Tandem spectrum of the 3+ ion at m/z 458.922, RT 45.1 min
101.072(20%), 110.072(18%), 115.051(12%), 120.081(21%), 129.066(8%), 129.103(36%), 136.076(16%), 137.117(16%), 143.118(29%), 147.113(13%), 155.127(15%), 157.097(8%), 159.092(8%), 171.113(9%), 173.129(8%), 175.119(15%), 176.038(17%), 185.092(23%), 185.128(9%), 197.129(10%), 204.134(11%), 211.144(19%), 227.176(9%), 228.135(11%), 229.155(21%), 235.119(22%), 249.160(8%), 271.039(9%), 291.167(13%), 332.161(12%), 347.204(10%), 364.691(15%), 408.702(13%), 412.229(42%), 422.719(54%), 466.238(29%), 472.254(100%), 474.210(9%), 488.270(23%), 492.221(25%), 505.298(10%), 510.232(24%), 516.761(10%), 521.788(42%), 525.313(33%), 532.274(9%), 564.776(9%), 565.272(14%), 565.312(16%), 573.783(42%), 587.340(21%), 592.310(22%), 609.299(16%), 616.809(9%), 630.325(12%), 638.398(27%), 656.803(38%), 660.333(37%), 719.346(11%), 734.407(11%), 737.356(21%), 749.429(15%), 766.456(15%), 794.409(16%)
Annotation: y1 (155.127) | y4 (412.229) | y5 (525.313) | y6 (638.398) | y7 (766.456) | b2 (235.119) | b5 (510.232) | b6 (609.299) | b7 (737.356) | y1-H2O (137.117) | y7-NH3 (749.429) | b5-H2O (492.221) | b7-H2O (719.346) | immonium Q (101.072) | immonium H (110.072)
Sequence: HPSSTVQILGAEK[Label:13C(6)15N(2)]
ID confidence: firm, 99%
Formula: C53[13C]6H99N15[15N]2O20
Theoretical neutral mass: 1373.7394 Da
Bonds covered: 7 of 12
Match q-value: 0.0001
Observed mass: 1373.744 Da

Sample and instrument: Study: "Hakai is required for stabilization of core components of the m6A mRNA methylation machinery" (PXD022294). Source organism: Drosophila melanogaster. Experimental condition: strain: S2R+; material: cells; silac mix: Hakai knockdown (heavy) vs lacZ control knockdown (light), forward. Proteolysis was carried out with trypsin. Instrument: Q Exactive Plus; fragmentation: HCD.